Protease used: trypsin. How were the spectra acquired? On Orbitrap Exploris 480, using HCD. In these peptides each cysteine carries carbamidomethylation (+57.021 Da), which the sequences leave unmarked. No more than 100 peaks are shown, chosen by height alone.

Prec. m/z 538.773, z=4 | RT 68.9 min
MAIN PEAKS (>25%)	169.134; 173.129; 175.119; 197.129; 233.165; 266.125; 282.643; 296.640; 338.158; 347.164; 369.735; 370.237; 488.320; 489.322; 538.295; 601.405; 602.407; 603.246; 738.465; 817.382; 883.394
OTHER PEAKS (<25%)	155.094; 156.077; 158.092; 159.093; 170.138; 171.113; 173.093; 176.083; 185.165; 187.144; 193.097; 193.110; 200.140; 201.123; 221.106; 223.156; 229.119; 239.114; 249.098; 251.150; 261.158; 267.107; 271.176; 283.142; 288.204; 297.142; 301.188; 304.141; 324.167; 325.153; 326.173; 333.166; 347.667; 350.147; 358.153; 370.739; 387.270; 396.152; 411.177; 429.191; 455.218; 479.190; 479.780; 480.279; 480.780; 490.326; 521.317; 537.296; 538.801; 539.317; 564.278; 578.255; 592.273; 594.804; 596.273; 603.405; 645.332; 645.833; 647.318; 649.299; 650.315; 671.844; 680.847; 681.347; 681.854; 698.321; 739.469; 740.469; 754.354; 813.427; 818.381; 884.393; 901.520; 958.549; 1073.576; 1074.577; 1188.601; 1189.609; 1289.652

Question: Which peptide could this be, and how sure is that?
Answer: PVEEHTVATDDGYHLTVLR
P(correct): 99%

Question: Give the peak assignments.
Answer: 601.405 -> y5, 488.320 -> y4, 169.134 -> a2, 738.465 -> y6, 175.119 -> y1, 369.735 -> y6 2+, 602.407 -> y5 iso1, 296.640 -> b5 2+, 370.237 -> y6 2+ iso1, 173.129 -> TV-CO internal, 489.322 -> y4 iso1, 338.158 -> b6-H2O 2+, 347.164 -> b6 2+, 197.129 -> b2, 739.469 -> y6 iso1, 680.847 -> y12 2+, 249.098 -> EH-H2O internal, 201.123 -> TV internal, 479.780 -> y8 2+, 681.347 -> y12 2+ iso1, 603.405 -> y5 iso2, 480.279 -> y8 2+ iso1, 370.739 -> y6 2+ iso2, 455.218 -> b4, 251.150 -> HL internal, 958.549 -> y8, 592.273 -> b5, 387.270 -> y3, 740.469 -> y6 iso2, 326.173 -> b3, 645.332 -> y11 2+, 223.156 -> HL-CO internal, 267.107 -> EH internal, 645.833 -> y11 2+ iso1, 1188.601 -> y10, 594.804 -> y10 2+, 271.176 -> y2-NH3, 564.278 -> a5, 1073.576 -> y9, 221.106 -> HT-H2O internal, 396.152 -> EEH internal, 239.114 -> HT internal, 490.326 -> y4 iso2, 671.844 -> y12-H2O 2+, 158.092 -> y1-NH3, 480.780 -> y8 2+ iso2, 1289.652 -> y11, 288.204 -> y2, 358.153 -> GYH internal, 171.113 -> VA internal, 229.119 -> VE internal, 347.667 -> b6 2+ iso1, 173.093 -> AT internal, 681.854 -> y12 2+ iso2, 297.142 -> b5 2+ iso1, 170.138 -> a2 iso1, 1189.609 -> y10 iso1, 1074.577 -> y9 iso1, 901.520 -> y7

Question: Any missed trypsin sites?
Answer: No missed cleavages.